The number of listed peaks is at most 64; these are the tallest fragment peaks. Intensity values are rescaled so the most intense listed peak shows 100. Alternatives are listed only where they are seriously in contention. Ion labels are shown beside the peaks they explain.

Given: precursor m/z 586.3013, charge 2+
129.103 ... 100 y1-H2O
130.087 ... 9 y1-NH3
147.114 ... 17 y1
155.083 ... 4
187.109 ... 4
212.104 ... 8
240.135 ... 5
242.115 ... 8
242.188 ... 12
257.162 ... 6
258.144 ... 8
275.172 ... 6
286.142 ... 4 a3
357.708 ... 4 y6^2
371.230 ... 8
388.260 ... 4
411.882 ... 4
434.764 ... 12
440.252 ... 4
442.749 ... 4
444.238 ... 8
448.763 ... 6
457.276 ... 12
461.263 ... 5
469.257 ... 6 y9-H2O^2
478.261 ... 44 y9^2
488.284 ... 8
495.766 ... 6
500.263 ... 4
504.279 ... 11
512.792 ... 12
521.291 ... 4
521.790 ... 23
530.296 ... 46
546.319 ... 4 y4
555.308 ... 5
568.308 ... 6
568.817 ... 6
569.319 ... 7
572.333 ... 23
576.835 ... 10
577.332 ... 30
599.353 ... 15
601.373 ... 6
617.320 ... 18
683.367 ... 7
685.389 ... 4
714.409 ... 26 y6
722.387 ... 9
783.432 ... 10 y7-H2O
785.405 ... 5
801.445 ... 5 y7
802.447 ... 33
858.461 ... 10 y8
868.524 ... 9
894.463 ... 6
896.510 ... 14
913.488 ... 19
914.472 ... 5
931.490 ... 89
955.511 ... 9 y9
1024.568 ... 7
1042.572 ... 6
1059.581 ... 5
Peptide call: ESPGSPAWGRK (prob. 99%)
Elemental formula: C51H78N16O16
Monoisotopic mass: 1170.5782 Da
Matched intensity: 30%
Source protein: Glycoside hydrolase superfamily (DEACI_1039, A0A8S0XAT9)
Protein positions: 219-229
Taxon: Acididesulfobacillus acetoxydans
Neutral mass: 1170.588 Da
Probable co-eluting peptide: RTWKPNLQK (2+, m/z 585.84): 275.17 y2 | 388.26 y3 | 444.24 b3 | 572.33 b4 | 599.35 y5 | 896.51 b7 | 1024.57 b8

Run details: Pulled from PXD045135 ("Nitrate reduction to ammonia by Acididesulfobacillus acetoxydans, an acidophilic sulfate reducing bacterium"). The biological material was derived from Acididesulfobacillus acetoxydans. Conditions of this sample: strain: DSM 29876; material: cells; medium: anoxic basal medium with glycerol and yeast extract; time: mid-exponential phase; treatment: nitrate as electron acceptor (20 mM nitrate). Proteolysis was carried out with trypsin. Instrument: Orbitrap Exploris 480, HCD.